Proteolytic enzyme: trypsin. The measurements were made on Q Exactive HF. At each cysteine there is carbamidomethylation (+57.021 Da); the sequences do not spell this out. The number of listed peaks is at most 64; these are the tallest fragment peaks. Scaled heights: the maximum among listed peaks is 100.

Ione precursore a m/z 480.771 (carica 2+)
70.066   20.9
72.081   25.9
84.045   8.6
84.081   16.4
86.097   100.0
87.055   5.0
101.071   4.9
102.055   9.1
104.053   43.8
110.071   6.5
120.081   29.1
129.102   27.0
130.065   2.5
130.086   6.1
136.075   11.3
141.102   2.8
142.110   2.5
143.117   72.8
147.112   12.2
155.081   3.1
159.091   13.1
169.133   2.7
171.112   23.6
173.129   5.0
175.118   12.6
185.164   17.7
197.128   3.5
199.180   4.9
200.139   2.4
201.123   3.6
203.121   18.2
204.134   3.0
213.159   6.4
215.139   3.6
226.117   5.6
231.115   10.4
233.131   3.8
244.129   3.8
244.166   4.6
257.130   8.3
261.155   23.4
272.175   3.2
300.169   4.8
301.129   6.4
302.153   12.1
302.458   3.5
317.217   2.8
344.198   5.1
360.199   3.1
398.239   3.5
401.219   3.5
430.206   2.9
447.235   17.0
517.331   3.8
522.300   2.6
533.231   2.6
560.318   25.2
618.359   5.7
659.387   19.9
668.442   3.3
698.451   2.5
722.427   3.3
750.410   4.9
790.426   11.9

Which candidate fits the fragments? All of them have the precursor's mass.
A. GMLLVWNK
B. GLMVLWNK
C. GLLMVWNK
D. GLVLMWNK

Candidate B: GLMVLWNK. Matched b and y ion counts: 5 for A, 9 for B, 5 for C and 5 for D.

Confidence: 99%
Peak labels: 72.08 = Imm-V, 84.08 = Imm-K-NH3, 86.10 = Imm-L/I, 87.06 = Imm-N, 104.05 = Imm-M, 129.10 = y1-H2O, 130.09 = y1-NH3, 143.12 = a2, 147.11 = y1, 159.09 = Imm-W, 171.11 = b2, 185.16 = int. VL-CO, 203.12 = int. MV-CO, 213.16 = int. VL, 231.12 = int. MV, 244.13 = y2-NH3, 261.16 = y2, 272.18 = int. LW-CO, 300.17 = int. LW, 301.13 = int. WN, 302.15 = b3, 344.20 = int. LMV, 401.22 = b4, 430.21 = y3-NH3, 447.24 = y3, 560.32 = y4, 659.39 = y5, 790.43 = y6